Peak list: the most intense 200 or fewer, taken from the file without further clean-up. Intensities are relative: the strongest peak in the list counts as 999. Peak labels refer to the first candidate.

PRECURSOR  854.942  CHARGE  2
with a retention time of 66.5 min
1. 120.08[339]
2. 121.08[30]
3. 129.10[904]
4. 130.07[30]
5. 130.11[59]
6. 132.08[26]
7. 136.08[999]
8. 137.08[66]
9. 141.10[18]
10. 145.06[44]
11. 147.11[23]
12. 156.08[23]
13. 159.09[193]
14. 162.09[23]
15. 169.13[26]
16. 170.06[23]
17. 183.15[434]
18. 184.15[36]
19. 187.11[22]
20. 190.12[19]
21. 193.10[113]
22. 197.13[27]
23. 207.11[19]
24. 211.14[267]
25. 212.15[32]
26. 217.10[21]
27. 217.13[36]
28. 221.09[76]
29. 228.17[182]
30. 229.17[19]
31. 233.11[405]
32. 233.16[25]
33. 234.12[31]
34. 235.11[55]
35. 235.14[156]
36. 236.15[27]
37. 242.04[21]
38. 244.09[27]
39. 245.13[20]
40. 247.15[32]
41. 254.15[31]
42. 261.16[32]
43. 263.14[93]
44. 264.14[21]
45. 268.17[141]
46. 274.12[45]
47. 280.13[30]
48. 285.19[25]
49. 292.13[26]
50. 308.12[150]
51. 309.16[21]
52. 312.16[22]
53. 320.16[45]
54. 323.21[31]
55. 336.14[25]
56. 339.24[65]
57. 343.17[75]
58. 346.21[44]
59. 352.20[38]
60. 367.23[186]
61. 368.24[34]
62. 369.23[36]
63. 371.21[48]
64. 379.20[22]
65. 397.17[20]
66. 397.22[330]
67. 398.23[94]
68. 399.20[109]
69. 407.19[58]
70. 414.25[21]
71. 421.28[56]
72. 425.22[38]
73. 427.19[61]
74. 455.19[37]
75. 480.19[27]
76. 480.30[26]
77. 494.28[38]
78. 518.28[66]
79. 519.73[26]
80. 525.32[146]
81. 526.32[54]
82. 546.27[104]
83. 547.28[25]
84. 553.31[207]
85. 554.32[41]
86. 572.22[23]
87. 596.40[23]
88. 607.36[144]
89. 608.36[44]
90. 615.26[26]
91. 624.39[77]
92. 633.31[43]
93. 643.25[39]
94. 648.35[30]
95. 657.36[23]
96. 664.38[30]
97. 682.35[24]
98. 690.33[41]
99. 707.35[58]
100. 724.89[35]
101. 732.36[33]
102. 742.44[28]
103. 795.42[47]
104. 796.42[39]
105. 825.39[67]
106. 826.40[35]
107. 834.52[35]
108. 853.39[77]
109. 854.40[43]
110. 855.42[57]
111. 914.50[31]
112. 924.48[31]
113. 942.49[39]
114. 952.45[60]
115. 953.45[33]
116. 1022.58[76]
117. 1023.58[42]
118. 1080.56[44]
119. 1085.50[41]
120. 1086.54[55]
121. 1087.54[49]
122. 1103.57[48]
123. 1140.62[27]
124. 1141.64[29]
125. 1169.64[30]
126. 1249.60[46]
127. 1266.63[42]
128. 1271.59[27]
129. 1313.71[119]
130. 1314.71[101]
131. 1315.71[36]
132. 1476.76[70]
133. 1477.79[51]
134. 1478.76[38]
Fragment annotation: y2 = 233.11, y10 = 1085.50, b2 = 228.17, b5 = 624.39, b7 = 834.52, b9 = 1022.58, b10 = 1169.64, b12 = 1313.71, b12++ = 657.36, b13 = 1476.76, b2-NH3 = 211.14, b4-NH3 = 421.28, b5-NH3 = 607.36, b12-H2O++ = 648.35, int PIG = 268.17, int FSG-H2O = 274.12, int FSG = 292.13, int SGY = 308.12, int GYV = 320.16, int GMF = 336.14, int KPI = 339.24, int PIW = 397.22, int PIGM = 399.20, int SGYV = 407.19, int FSGY = 455.19, int PIWP = 494.28, int KPIW = 525.32, int PIGMF = 546.27, int PIGMFS = 633.31, int PIWPIG = 664.38, imm(F) = 120.08, imm(Y) = 136.08, imm(W) = 159.09, imm(F) isotope = 121.08, imm(Y) isotope = 137.08, b2-NH3 isotope = 212.15, b2 isotope = 229.17, y2 isotope = 234.12, int PIW isotope = 398.23, int KPIW isotope = 526.32, int PIGMF isotope = 547.28, b5-NH3 isotope = 608.36, b9 isotope = 1023.58, b12 isotope = 1314.71, b12 2nd isotope = 1315.71
Proposed peptide: VKPIWPIGMFSGYVD (confident, 99%)
Mods: none | Theoretical neutral mass: 1707.8695 Da | Share of listed intensity explained: 50% | Backbone bonds with an ion: 7 of 14 | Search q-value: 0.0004 | Source protein: Acyl-coenzyme A synthetase ACSM2, mitochondrial (Acsm2, Q8K0L3) | Species: Mus musculus | Specificity: one end was not made by the enzyme | Residues the ladder does not order: V1-K2, P3-W5, P6-I7, G8-M9, S11-G12, V14-D15

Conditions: Taxonomy: Mus musculus. Conditions of this sample: material: kidney mitochondrial membranes; genotype: wild type; health: healthy; time: age 4-5 weeks. Peptides were generated by digestion with trypsin. Note that the data were acquired on Q Exactive HF with HCD fragmentation.